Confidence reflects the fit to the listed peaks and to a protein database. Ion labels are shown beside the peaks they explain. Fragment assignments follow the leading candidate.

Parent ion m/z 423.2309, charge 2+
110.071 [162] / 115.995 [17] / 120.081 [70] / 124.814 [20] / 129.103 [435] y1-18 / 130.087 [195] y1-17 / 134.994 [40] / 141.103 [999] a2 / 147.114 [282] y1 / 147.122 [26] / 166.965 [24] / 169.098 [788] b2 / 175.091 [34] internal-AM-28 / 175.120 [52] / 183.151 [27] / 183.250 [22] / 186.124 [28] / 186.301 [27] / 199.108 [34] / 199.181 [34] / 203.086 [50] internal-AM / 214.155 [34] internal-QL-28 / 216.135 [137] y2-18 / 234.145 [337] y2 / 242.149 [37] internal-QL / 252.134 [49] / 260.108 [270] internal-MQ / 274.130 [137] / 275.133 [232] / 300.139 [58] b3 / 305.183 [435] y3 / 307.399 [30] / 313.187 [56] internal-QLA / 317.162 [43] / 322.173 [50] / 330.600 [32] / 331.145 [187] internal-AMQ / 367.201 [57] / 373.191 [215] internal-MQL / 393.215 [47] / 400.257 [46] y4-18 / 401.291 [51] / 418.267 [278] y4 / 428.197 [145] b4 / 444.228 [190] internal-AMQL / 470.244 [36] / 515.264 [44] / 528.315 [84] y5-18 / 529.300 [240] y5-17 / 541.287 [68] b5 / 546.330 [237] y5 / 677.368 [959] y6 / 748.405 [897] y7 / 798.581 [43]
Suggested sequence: PAMQLASK 99%
PTMs: none
Molecular formula: C36H64N10O11S
Calculated mass: 844.4477 Da
Mass error: -0.5 ppm
Matched intensity: 84%
Precursor neutral mass: 844.447 Da

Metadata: Sampled organism(s): Homo sapiens. Peptides were fragmented with HCD.